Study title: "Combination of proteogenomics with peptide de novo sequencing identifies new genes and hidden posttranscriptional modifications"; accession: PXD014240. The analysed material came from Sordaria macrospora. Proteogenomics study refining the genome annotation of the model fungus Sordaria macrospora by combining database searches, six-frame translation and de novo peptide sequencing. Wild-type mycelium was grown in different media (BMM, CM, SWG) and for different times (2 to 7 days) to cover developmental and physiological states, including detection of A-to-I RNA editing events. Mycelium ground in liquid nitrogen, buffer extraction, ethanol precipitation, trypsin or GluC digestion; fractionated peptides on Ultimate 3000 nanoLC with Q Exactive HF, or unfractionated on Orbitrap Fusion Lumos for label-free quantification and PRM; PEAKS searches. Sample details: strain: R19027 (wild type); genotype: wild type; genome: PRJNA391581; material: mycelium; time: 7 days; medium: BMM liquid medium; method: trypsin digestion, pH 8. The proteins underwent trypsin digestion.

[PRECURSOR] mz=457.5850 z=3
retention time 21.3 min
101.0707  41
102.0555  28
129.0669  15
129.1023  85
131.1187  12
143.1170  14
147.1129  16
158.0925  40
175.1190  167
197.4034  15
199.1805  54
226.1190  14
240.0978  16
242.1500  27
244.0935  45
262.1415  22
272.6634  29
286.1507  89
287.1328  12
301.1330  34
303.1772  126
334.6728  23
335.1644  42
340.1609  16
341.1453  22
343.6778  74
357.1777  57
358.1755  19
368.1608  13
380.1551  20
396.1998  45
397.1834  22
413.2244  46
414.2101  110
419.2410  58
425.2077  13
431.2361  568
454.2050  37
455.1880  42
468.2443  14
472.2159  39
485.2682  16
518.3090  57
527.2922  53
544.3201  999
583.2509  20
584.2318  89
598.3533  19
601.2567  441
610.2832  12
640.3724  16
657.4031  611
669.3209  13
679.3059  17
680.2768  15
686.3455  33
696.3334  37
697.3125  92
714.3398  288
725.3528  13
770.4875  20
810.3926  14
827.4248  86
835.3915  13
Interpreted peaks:
175.1190  y1 +R
303.1772  y2 +Q
431.2361  y3 +Q
544.3201  y4 +L
272.6634  y4^2+
657.4031  y5 +L
770.4875  y6 +L
358.1755  b3 +NDK
472.2159  b4 +N
601.2567  b5 +E
301.1330  b5^2+
714.3398  b6 +L
827.4248  b7 +L
158.0925  y1-NH3
286.1507  y2-NH3
413.2244  y3-H2O
527.2922  y4-NH3
640.3724  y5-NH3
340.1609  b3-H2O
341.1453  b3-NH3
454.2050  b4-H2O
455.1880  b4-NH3
583.2509  b5-H2O
584.2318  b5-NH3
696.3334  b6-H2O
697.3125  b6-NH3
810.3926  b7-NH3
686.3455  a6
242.1500  int(LQ)
244.0935  int(NE)
357.1777  int(NEL)
485.2682  int(KNEL)
101.0707  Q immonium
102.0555  E immonium
Peptide: NDKNELLLQQR
ID confidence: 0.98
Calculated monoisotopic mass: 1369.7314 Da; Explained intensity: 83%; Backbone bonds with an ion: 8 of 10; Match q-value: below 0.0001; Protein: isopentenyl-diphosphate Delta-isomerase (SMACR_04800, A0A8S9A3L4); Residues: 86-96; Taxon: Sordaria macrospora; Neutral mass: 1369.733 Da